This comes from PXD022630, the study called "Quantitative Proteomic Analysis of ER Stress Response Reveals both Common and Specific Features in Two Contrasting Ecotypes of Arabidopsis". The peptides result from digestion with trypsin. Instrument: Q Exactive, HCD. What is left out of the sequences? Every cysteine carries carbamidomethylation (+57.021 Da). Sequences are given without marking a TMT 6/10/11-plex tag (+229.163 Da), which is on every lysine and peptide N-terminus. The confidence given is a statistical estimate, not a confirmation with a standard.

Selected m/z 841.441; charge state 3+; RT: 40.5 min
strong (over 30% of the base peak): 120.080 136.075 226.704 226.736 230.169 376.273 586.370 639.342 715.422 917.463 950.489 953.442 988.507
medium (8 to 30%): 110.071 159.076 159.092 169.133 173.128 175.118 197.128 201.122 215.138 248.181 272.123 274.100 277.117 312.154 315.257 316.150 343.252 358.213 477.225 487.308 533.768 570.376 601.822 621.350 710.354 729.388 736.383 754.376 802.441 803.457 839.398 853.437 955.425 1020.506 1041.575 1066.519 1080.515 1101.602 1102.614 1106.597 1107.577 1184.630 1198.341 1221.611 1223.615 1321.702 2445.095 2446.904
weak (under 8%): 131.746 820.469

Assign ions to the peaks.
- 136.08: Imm-Y
- 169.13: internal-VP-CO
- 173.13: internal-TV-CO
- 175.12: y(1)
- 197.13: internal-VP
- 201.12: internal-TV
- 215.14: internal-LT
- 230.17: intact tag
- 272.12: internal-VDG
- 274.10: internal-SN(deam)A
- 312.15: internal-PVD
- 315.26: a(1)
- 316.15: internal-VES
- 343.25: b(1)
- 487.31: b(3)
- 586.37: b(4)
- 621.35: y(5)-H2O
- 639.34: y(5)
- 715.42: b(5)
- 736.38: y(6)-H2O
- 754.38: y(6)
- 802.44: b(6)
- 803.46: b(6) M+1
- 853.44: y(7)
- 917.46: b(7)
- 950.49: y(8)
- 988.51: b(8)
- 1101.60: b(9)
- 1102.61: b(9) M+1
- 1106.60: y(10)
- 1184.63: b(10)-H2O
- 1221.61: y(11)

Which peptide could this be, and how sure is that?
1) ISGVESN(deam)ALTVDGVPVDSYLTR (98%)

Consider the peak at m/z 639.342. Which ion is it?
That's y(5) at m/z 639.342, in other words the last 5 residues (SYLTR), charge 1+.

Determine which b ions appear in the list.
b1, b3, b4, b5, b6, b7, b8 and b9.

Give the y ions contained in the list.
y1, y5, y6, y7, y8, y10 and y11.

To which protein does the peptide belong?
V-type proton ATPase subunit C (VHA-C, Q9SDS7), residues 83 to 104.